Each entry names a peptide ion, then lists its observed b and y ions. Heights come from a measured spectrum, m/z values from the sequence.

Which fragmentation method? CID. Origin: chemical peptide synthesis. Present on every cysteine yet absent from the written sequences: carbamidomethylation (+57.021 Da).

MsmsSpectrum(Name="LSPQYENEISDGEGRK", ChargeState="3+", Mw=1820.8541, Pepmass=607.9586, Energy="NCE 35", mz=[180.621, 201.123, 245.143, 273.653, 298.176, 303.214, 331.167, 360.235, 374.683, 426.235, 431.225, 489.278, 495.746, 546.299, 552.768, 617.289, 661.326, 698.821, 718.341, 748.358, 762.850, 811.376, 832.384, 838.382, 854.892, 861.442, 961.426, 990.485, 1074.510, 1104.528, 1276.569], intensity=[1, 4, 1, 2, 1, 1, 1, 1, 1, 1, 1, 1, 1, 1, 1, 2, 1, 5, 1, 1, 5, 100, 1, 1, 3, 1, 1, 1, 1, 1, 1], assignment=["y3 2+", "b2", "y4 2+", "y5 2+", "b3", "y2", "y6 2+", "y3", "y7 2+", "b4", "y8 2+", "y4", "y9 2+", "y5", "y10 2+", "y11 2+", "y6", "y12 2+", "b6", "y7", "y13 2+", "y14 2+", "b7", "b15 2+", "y15 2+", "y8", "b8", "y9", "b9", "y10", "b11"])

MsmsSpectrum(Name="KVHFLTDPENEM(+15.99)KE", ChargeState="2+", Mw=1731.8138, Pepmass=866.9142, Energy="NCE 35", mz=[276.155, 365.230, 421.232, 423.191, 504.203, 512.298, 534.280, 552.233, 591.301, 611.269, 625.382, 655.822, 666.276, 684.803, 726.430, 729.340, 753.332, 793.388, 795.319, 802.867, 841.457, 892.372, 938.509, 1007.399, 1067.552, 1108.446, 1181.595, 1221.530, 1310.638, 1368.599, 1457.673, 1505.658, 1604.726], intensity=[2, 4, 1, 4, 1, 5, 1, 1, 1, 1, 10, 1, 7, 1, 7, 7, 26, 23, 1, 11, 100, 87, 1, 8, 8, 11, 3, 12, 8, 9, 3, 1, 1], assignment=["y2", "b3", "b7 2+", "y3", "y8 2+", "b4", "b9 2+", "y4", "b10 2+", "y10 2+", "b5", "b11 2+", "y5", "y11 2+", "b6", "b12 2+", "y12 2+", "b13 2+", "y6", "y13 2+", "b7", "y7", "b8", "y8", "b9", "y9", "b10", "y10", "b11", "y11", "b12", "y12", "y13"])

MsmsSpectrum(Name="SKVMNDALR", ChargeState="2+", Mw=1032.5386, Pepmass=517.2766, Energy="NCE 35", mz=[175.119, 216.134, 288.203, 315.203, 338.160, 359.240, 360.179, 409.713, 430.221, 446.243, 474.267, 560.286, 588.310, 675.313, 719.350, 746.350, 818.419, 859.434], intensity=[5, 28, 2, 20, 3, 20, 12, 5, 1, 9, 16, 6, 20, 14, 73, 1, 100, 5], assignment=["y1", "b2", "y2", "b3", "b6 2+", "y3", "y6 2+", "y7 2+", "b8 2+", "b4", "y4", "b5", "y5", "b6", "y6", "b7", "y7", "b8"])

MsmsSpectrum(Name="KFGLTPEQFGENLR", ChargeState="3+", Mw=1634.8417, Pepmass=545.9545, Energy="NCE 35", mz=[167.100, 175.119, 223.642, 266.148, 274.166, 276.171, 288.203, 294.659, 322.692, 333.192, 368.193, 387.213, 402.246, 432.222, 446.276, 451.243, 496.743, 524.777, 531.289, 547.324, 553.287, 588.310, 595.794, 617.809, 644.377, 652.336, 674.830, 680.846, 731.372, 735.378, 754.381, 773.419, 863.437, 901.478, 992.480, 1048.546, 1089.532, 1105.568, 1234.610], intensity=[1, 2, 1, 1, 1, 3, 4, 4, 1, 1, 27, 9, 16, 14, 40, 27, 1, 31, 24, 1, 2, 100, 22, 7, 2, 1, 4, 4, 6, 63, 4, 22, 10, 18, 1, 2, 1, 1, 1], assignment=["b3 2+", "y1", "b4 2+", "y4 2+", "b5 2+", "b2", "y2", "y5 2+", "b6 2+", "b3", "y6 2+", "b7 2+", "y3", "y7 2+", "b4", "b8 2+", "y8 2+", "b9 2+", "y4", "b5", "b10 2+", "y5", "y10 2+", "b11 2+", "b6", "y11 2+", "b12 2+", "y12 2+", "b13 2+", "y6", "y13 2+", "b7", "y7", "b8", "y8", "b9", "y9", "b10", "b11"])

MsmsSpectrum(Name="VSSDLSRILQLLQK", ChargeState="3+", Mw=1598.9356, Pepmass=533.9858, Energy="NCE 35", mz=[187.108, 251.173, 274.140, 275.171, 315.203, 371.745, 373.196, 388.255, 389.167, 428.287, 429.738, 486.280, 501.340, 502.251, 506.337, 549.853, 550.309, 589.283, 606.395, 606.851, 629.398, 663.909, 707.425, 727.422, 742.482, 745.384, 750.941, 855.566, 858.468, 971.552, 1011.667, 1099.611, 1212.695, 1325.779, 1326.810], intensity=[6, 1, 1, 1, 1, 1, 1, 2, 1, 1, 2, 4, 3, 2, 4, 11, 11, 3, 5, 7, 8, 11, 100, 1, 6, 1, 49, 1, 1, 1, 1, 1, 1, 1, 1], assignment=["b2", "y4 2+", "b3", "y2", "y5 2+", "y6 2+", "b7 2+", "y3", "b4", "y7 2+", "b8 2+", "b9 2+", "y4", "b5", "y8 2+", "y9 2+", "b10 2+", "b6", "y10 2+", "b11 2+", "y5", "y11 2+", "y12 2+", "b13 2+", "y6", "b7", "y13 2+", "y7", "b8", "b9", "y8", "b10", "b11", "b12", "y11"])

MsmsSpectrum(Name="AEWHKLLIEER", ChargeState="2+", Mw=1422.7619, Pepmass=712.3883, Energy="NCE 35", mz=[201.087, 304.162, 330.190, 383.206, 387.166, 433.204, 496.290, 519.309, 524.225, 546.288, 560.811, 612.348, 625.332, 652.320, 659.372, 765.404, 772.456, 878.488, 900.551, 991.572, 1037.610, 1120.615, 1223.690, 1249.658], intensity=[1, 22, 6, 3, 4, 14, 19, 26, 58, 19, 6, 100, 10, 38, 48, 20, 79, 17, 53, 12, 20, 22, 3, 25], assignment=["b2", "y2", "y5 2+", "b6 2+", "b3", "y3", "b8 2+", "y8 2+", "b4", "y4", "b9 2+", "y9 2+", "b10 2+", "b5", "y5", "b6", "y6", "b7", "y7", "b8", "y8", "b9", "y9", "b10"])